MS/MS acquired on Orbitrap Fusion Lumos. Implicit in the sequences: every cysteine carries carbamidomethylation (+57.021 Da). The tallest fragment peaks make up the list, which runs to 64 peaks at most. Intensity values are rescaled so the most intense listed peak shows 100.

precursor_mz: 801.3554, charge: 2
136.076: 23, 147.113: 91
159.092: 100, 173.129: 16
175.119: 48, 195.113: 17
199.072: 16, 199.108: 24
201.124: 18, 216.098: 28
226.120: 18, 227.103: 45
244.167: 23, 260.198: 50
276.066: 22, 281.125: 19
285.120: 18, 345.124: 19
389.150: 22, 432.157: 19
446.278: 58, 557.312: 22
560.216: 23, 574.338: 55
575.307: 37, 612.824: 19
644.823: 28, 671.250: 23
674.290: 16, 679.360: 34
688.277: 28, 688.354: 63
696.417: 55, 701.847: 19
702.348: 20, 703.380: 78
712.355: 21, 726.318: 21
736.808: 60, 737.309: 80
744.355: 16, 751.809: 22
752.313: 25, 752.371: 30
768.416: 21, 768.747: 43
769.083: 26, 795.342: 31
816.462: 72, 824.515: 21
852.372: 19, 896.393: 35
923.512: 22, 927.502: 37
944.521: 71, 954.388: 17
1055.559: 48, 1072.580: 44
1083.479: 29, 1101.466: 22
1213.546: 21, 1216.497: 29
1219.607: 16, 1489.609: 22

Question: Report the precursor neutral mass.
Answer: In daltons, 1600.696, from (m/z − 1.00728) × 2.

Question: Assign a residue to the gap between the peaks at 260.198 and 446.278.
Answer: gap=186.080; residue=tryptophan (W); residue mass=186.079

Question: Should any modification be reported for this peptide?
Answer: Reportable modification: yes; phosphorylation on S3 and oxidation on M4.

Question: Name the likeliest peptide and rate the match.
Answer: TNS(+79.97)M(+15.99)QQLEQWIK
Estimated probability: 0.99

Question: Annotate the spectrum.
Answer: y1 = 147.11, Imm-W = 159.09, b2-NH3 = 199.07, b2 = 216.10, y2 = 260.20, b3-H3PO4 = 285.12, b4-H3PO4 = 432.16, y3 = 446.28, y4-NH3 = 557.31, b5-H3PO4 = 560.22, y4 = 574.34, y10-H3PO4 2+ = 644.82, b6-H3PO4 = 688.28, y11-H3PO4 2+ = 701.85, y11-H3PO4 2+ M+1 = 702.35, y5 = 703.38, precursor-H3PO4 2+ = 752.37, y6 = 816.46, y7-NH3 = 927.50, y7 = 944.52, y8-NH3 = 1055.56, y8 = 1072.58, y9 = 1219.61

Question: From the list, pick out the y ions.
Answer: y1, y2, y3, y4, y5, y6, y7, y8 and y9.

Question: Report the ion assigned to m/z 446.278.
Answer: The m/z 446.278 peak is y3, meaning the last 3 residues (WIK), charge 1+.

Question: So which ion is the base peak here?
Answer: Assignment for m/z 159.092: Imm-W, i.e. the immonium ion of tryptophan.